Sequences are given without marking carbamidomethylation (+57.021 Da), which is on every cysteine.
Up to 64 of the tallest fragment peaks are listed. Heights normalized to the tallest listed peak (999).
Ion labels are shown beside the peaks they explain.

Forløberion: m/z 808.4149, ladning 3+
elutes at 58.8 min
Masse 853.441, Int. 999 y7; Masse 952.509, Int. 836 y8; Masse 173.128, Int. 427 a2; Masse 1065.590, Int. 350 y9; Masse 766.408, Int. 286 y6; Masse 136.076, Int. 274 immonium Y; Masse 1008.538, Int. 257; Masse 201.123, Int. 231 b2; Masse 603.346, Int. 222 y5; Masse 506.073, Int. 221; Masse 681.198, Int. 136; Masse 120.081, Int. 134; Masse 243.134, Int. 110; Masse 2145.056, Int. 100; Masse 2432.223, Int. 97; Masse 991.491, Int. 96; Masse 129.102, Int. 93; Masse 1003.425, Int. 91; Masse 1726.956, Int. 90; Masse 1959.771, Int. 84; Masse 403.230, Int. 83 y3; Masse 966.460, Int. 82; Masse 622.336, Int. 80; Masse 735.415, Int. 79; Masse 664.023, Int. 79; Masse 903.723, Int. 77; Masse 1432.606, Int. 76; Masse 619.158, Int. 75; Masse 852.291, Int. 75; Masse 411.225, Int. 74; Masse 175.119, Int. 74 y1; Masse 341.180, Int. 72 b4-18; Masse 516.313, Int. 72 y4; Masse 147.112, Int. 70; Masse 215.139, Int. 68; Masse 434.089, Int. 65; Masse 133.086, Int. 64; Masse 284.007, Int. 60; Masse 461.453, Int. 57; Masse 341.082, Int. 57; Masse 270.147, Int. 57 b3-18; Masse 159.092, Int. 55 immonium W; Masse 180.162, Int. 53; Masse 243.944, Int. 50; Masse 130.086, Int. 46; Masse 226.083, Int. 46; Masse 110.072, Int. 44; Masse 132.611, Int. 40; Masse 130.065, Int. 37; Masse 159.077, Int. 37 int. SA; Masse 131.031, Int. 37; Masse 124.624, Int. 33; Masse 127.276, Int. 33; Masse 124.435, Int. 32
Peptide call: TVSAWDADAQKNALVSYSLVER
Posterior probability: 90%
Alternatives: -
Modified residues: none
Formula: C106H167N29O36
Matched intensity: 57%
Species: Homo sapiens
Neutral mass: 2422.223 Da
Residues whose order the peaks leave open: T1-V2, S3-A13, V20-E21

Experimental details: Species: Homo sapiens. Spectra were acquired by HCD fragmentation.